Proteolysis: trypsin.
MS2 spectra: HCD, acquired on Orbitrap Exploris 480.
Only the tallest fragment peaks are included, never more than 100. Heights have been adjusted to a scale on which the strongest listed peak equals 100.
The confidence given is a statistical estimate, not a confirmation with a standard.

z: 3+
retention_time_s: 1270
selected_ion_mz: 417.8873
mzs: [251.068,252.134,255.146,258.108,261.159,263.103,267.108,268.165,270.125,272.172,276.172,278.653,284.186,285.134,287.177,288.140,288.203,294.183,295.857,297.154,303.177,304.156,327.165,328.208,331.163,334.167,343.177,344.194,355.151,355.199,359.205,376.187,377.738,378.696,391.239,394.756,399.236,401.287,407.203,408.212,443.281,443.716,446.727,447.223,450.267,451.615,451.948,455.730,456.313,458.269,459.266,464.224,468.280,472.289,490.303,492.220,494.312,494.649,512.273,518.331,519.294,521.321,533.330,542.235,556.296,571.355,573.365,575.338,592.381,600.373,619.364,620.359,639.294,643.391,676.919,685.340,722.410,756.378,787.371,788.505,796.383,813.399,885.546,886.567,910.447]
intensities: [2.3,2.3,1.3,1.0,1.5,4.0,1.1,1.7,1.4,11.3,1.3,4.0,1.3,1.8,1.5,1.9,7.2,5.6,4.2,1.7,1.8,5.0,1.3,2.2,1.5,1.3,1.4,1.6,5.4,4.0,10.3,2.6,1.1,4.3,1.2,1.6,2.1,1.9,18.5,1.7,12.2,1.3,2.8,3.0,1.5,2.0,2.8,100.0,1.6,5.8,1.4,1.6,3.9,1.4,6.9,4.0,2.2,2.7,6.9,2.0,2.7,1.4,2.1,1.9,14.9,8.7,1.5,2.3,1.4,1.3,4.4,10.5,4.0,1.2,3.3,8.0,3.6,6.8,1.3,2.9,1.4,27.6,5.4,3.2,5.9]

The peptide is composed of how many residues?
11 residues long.

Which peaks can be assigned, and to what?
* 272.172 = y2 +PR
* 556.296 = y4 +HF
* 278.653 = y4²⁺
* 685.340 = y5 +E
* 343.177 = y5²⁺
* 756.378 = y6 +A
* 378.696 = y6²⁺
* 813.399 = y7 +G
* 407.203 = y7²⁺
* 910.447 = y8 +P
* 455.730 = y8²⁺
* 304.156 = y8³⁺
* 512.273 = y9²⁺ +I
* 255.146 = y2-NH3
* 334.167 = y5-H2O²⁺
* 446.727 = y8-H2O²⁺
* 258.108 = int GAE
* 267.108 = int EH
* 268.165 = int IPG
* 285.134 = int HF
* 492.220 = int PGAEH

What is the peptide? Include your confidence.
1. DIIPGAEHFPR, 99%